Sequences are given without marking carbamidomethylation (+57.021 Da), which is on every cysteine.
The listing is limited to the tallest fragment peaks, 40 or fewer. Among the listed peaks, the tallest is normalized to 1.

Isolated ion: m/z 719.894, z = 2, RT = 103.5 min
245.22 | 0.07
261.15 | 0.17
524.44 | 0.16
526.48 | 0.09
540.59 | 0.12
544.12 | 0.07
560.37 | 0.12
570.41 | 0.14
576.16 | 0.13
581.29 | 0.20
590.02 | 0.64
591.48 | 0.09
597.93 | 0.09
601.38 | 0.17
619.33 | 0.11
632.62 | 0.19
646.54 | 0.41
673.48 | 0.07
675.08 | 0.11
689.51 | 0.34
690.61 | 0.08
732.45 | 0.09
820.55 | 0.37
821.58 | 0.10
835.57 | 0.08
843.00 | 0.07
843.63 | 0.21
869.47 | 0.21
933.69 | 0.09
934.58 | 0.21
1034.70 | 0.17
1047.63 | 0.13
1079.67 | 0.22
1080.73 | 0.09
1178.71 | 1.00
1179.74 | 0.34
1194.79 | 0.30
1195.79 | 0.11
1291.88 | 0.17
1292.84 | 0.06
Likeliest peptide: MICTLIHPIVIE, 99%
Cleavages seen: 9 of 11
Neutral mass: 1437.773 Da
What each peak is: 245.22 = b2 | 261.15 = y2 | 540.59 = b9++ | 570.41 = y5 | 590.02 = b10++ | 597.93 = y10++ | 601.38 = b5-H2O | 619.33 = b5 | 646.54 = b11++ | 732.45 = b6 | 820.55 = y7 | 821.58 = y7 isotope | 869.47 = b7 | 933.69 = y8 | 1034.70 = y9 | 1079.67 = b9 | 1080.73 = b9 isotope | 1178.71 = b10 | 1179.74 = b10 isotope | 1194.79 = y10 | 1195.79 = y10 isotope | 1291.88 = b11 | 1292.84 = b11 isotope

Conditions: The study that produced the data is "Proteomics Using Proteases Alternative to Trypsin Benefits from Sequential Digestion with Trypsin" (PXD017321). Source organism: Schizosaccharomyces pombe OY26. Experimental condition: strain: oy26; material: whole cell lysate; extract: in-gel digest with GluC. Peptides were produced with Glu-C as the protease. Fragmentation by CID; spectra measured on LTQ Orbitrap Elite. Fragment masses are of low resolution, good to about 0.5 m/z.